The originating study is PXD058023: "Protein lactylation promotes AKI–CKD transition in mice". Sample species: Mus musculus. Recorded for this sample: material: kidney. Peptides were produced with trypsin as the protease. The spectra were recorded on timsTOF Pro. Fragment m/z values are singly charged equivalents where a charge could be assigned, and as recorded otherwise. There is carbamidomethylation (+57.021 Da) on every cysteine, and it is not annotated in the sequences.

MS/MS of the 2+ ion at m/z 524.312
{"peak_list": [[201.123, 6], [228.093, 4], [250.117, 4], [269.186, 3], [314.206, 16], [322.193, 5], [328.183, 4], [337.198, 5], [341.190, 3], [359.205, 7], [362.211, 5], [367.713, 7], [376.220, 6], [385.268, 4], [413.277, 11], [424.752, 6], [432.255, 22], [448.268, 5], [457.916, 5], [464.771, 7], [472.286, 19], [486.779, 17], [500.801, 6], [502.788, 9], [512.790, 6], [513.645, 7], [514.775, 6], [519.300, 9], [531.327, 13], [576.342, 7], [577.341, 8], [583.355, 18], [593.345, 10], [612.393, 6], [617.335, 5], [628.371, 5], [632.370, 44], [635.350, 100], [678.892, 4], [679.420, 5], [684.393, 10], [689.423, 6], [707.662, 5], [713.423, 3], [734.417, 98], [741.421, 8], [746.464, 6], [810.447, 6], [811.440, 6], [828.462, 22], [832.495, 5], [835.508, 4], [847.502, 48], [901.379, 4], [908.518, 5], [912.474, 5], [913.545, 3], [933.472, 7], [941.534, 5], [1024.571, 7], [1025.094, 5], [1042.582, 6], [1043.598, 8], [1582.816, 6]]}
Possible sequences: no confident match
Measured neutral mass: 1046.609 Da